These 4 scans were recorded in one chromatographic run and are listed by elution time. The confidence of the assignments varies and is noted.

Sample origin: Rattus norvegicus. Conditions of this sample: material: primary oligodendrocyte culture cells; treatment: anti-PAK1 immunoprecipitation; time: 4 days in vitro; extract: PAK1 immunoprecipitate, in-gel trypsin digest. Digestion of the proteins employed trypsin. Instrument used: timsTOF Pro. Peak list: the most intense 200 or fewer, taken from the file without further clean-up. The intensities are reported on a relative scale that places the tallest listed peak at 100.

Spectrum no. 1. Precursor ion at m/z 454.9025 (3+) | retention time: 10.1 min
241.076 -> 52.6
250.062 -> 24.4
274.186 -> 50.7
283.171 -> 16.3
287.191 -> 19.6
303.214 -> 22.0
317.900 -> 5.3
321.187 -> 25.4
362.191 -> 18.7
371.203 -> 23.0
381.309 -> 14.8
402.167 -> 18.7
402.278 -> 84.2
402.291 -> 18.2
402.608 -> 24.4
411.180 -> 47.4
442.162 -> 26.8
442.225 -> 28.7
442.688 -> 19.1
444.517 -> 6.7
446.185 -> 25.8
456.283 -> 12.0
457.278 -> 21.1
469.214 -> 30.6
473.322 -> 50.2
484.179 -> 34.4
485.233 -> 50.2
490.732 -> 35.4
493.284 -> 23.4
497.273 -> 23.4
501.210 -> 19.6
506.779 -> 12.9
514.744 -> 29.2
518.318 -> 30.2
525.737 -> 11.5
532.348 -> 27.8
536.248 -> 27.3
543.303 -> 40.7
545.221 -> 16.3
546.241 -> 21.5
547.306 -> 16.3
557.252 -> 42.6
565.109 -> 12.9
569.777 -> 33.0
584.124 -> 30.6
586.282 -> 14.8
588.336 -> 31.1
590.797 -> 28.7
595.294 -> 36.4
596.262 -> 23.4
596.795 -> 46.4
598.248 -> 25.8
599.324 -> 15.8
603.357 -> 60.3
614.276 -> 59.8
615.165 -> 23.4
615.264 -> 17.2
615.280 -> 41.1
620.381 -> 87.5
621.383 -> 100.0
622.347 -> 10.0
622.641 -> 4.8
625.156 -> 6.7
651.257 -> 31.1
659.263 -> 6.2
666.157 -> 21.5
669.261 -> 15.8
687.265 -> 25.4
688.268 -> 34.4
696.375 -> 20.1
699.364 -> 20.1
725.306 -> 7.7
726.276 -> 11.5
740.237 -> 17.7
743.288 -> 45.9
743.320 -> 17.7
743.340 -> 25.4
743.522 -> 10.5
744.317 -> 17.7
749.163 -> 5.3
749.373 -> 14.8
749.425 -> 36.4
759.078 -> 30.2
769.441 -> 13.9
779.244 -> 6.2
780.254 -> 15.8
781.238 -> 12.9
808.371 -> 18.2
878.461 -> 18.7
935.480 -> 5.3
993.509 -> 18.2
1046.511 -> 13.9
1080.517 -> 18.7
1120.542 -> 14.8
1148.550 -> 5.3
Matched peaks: y2 at 303.214 | y3 at 402.278 | y4 at 473.322 | y5 at 620.381 | y6 at 749.425 | y7 at 878.461 | y8 at 993.509 | y9 at 1080.517 | b2 at 283.171 | b4 at 485.233 | b5 at 614.276 | b6 at 743.320 | y5-17 at 603.357 | b5-18 at 596.262 | b6-18 at 725.306 | b6-17 at 726.276 | a5 at 586.282 | b5 isotope at 615.280
Best match: (cam)-KPSDEEFAVRK (35%) or K(cam)PSDEEFAVRK (30%)
Positional isomers that this scan does not fully resolve.

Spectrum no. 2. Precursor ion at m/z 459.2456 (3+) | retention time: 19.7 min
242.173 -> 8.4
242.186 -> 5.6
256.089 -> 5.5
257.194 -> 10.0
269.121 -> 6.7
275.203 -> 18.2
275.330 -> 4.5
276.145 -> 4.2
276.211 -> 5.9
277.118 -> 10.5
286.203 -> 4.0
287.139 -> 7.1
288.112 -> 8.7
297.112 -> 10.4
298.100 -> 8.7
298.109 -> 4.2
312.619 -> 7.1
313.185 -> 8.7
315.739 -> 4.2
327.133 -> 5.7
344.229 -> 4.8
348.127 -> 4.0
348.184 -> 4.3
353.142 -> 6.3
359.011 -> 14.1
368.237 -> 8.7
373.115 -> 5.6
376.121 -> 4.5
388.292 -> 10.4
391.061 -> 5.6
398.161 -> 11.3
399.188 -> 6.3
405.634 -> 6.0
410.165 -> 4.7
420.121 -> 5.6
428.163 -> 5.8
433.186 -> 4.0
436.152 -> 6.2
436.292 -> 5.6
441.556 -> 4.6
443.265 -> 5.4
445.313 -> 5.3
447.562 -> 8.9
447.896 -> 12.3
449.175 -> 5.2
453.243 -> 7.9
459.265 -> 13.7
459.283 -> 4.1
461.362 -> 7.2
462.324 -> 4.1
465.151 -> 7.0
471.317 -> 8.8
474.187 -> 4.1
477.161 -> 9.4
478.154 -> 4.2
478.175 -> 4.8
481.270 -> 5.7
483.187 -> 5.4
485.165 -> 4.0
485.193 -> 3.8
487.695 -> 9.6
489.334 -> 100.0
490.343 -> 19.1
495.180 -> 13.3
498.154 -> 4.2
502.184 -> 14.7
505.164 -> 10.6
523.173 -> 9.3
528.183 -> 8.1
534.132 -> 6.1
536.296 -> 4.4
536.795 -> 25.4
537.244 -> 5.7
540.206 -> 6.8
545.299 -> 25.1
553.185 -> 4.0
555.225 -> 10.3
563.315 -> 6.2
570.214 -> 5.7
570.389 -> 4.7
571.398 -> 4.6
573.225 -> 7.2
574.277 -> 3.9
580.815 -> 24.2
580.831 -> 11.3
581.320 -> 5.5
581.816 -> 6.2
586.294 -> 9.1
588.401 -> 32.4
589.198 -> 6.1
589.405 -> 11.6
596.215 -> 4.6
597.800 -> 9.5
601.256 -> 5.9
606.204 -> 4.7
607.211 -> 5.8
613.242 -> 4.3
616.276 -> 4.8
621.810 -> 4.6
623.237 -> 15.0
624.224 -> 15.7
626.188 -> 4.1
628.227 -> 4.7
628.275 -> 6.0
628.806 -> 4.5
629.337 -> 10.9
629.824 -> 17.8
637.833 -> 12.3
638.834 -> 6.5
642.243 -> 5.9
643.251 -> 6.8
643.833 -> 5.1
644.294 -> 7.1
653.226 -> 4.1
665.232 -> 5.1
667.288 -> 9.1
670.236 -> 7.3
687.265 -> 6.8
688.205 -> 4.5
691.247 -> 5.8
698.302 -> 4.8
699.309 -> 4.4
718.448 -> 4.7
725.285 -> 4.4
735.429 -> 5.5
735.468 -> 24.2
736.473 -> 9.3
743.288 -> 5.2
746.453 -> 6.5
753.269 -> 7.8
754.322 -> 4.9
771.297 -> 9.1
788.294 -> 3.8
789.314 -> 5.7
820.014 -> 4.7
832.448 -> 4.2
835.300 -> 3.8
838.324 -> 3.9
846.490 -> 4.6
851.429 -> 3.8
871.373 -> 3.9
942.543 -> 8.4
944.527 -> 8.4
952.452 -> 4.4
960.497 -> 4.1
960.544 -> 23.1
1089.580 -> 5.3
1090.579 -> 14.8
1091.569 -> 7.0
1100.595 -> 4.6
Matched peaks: y2 at 275.203 | y3 at 388.292 | y4 at 489.334 | y5 at 588.401 | y6 at 735.468 | y6(2+) at 368.237 | y7 at 846.490 | y8 at 960.544 | y9 at 1089.580 | y9(2+) at 545.299 | y10(2+) at 580.815 | y11(2+) at 637.833 | y2-18 at 257.194 | y4-18 at 471.317 | y5-18 at 570.389 | y6-17 at 718.448 | y8-18 at 942.543 | y9-18(2+) at 536.296 | b3-18 at 269.121 | b4-18 at 398.161 | b6-18 at 623.237 | b6-17 at 624.224 | b7-17 at 771.297 | precursor-18(3+) at 453.243 | internal IK at 242.186 | internal ENE(-h2o)F at 502.184 | y4 isotope at 490.343 | y10(2+) isotope at 581.320 | y5 isotope at 589.405 | y6 isotope at 736.473
Best match: TNAENE(-h2o)FVTIKK (70%) or TNAE(-h2o)NEFVTIKK (15%)
Positional isomers that this scan does not fully resolve.

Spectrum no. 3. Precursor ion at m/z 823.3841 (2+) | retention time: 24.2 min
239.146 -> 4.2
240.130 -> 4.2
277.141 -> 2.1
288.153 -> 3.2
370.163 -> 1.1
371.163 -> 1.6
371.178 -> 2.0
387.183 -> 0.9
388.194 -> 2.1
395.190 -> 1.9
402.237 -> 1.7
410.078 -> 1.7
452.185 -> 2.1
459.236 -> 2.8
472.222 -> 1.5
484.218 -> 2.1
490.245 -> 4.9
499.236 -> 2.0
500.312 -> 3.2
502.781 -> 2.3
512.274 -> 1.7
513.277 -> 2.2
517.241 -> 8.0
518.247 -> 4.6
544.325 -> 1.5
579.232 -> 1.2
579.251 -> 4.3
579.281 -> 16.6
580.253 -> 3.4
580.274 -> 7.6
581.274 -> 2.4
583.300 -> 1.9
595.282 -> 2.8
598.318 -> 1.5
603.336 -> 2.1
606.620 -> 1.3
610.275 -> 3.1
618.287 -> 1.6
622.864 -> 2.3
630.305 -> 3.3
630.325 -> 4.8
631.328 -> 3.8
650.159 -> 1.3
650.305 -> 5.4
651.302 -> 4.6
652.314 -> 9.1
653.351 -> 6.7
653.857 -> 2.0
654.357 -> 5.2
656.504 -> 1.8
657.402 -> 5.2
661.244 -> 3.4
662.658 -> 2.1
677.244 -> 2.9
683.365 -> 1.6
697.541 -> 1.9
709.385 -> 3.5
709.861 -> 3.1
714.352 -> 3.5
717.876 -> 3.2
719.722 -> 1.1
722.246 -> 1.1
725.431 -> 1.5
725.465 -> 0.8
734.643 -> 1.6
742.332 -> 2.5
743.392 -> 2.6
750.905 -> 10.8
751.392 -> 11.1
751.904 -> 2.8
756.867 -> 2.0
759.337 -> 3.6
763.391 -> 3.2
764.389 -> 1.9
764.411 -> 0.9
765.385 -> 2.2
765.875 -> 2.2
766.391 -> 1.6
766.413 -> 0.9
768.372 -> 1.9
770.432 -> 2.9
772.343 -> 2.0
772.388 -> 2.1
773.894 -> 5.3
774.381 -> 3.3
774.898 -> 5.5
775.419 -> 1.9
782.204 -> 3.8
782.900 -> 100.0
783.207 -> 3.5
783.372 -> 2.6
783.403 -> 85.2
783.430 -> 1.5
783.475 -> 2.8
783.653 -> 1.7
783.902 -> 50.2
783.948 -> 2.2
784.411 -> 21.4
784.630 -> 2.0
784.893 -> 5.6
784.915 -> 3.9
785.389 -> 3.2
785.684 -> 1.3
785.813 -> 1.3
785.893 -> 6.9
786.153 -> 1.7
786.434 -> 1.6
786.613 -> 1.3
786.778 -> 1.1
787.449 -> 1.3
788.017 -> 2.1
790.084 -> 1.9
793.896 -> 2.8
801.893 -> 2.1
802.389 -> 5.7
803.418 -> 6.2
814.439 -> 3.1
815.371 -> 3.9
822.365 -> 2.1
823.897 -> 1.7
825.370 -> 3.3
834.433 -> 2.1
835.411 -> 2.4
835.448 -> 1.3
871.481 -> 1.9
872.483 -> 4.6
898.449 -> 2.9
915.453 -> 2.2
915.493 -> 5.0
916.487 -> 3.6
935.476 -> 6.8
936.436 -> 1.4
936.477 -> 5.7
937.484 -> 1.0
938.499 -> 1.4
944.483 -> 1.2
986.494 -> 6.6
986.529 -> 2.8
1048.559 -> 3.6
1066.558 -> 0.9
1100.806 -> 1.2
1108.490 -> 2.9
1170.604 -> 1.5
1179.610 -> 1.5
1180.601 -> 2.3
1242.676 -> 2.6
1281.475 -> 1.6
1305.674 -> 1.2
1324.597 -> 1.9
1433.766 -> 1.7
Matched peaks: y3 at 395.190 | y5 at 579.281 | y6 at 650.305 | y7 at 763.391 | y8 at 834.433 | b3 at 388.194 | b4 at 517.241 | b5 at 630.325 | y8-64 at 770.432 | y9-98(2+) at 459.236 | b3-17 at 371.178 | b4-18 at 499.236 | precursor-98(2+) at 773.894 | b4 isotope at 518.247 | b5 isotope at 631.328 | y7 isotope at 764.389
Best match: MQKEIT(ph)ALAPSTM(ox)K selected as M+1 (85%)
Modified residues: phosphorylation on T6 and oxidation on M13

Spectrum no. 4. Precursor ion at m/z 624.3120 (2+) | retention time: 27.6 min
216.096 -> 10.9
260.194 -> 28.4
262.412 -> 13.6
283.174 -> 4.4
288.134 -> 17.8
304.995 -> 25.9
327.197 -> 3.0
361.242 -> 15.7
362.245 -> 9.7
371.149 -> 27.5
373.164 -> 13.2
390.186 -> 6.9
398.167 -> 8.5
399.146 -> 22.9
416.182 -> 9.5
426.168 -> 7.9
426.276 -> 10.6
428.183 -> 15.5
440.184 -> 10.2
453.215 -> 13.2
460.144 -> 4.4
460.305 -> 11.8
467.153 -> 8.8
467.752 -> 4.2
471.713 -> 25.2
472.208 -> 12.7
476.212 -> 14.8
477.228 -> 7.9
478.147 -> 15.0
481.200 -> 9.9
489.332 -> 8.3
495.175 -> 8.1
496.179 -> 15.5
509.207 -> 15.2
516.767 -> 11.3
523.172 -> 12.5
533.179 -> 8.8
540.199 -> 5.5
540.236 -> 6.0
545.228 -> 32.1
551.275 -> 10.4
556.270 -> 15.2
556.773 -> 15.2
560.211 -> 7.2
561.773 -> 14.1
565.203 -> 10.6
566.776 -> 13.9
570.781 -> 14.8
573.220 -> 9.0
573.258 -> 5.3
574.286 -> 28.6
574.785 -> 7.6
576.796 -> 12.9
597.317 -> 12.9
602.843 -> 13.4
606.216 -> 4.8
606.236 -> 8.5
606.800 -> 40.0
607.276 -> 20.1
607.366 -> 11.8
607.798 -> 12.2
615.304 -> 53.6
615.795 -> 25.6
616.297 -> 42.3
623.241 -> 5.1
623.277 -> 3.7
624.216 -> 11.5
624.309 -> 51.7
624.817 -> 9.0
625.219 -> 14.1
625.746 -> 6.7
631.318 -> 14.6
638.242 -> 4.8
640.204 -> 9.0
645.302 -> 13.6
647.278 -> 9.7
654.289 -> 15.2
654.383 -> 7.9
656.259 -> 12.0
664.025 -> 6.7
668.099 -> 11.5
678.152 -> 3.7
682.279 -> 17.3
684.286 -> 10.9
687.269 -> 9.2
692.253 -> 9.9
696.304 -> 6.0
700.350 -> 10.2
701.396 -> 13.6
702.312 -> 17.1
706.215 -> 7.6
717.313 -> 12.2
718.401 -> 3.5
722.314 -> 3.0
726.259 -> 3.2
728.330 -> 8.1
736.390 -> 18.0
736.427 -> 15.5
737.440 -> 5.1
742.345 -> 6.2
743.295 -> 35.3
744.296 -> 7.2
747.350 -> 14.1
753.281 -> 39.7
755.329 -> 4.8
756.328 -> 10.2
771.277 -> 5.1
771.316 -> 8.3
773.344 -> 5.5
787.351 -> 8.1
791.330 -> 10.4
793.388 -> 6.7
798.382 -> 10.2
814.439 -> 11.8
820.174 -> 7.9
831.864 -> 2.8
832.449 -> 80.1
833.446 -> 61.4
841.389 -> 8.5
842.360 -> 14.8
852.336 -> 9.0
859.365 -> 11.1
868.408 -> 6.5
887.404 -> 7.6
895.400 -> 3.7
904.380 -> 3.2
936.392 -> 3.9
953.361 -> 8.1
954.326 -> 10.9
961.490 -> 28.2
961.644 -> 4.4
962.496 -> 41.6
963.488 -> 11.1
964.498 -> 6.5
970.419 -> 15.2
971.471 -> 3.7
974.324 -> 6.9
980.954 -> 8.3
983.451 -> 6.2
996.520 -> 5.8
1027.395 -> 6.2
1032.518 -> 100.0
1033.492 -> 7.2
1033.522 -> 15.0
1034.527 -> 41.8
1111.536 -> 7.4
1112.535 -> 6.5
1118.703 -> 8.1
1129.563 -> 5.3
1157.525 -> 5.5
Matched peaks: y2 at 260.194 | y3 at 361.242 | y4 at 460.305 | y5 at 607.366 | y6 at 718.401 | y7 at 832.449 | y8 at 961.490 | y9 at 1032.518 | y9(2+) at 516.767 | b2 at 216.096 | b4 at 416.182 | y7-18 at 814.439 | b4-18 at 398.167 | b4-17 at 399.146 | b7-17 at 771.277 | b9-18 at 970.419 | precursor-18(2+) at 615.304 | precursor-17(2+) at 615.795 | precursor(2+) at 624.309 | y7 isotope at 833.446 | y9 isotope at 1033.522
Best match: TNAENE(-h2o)FVTIK (65%)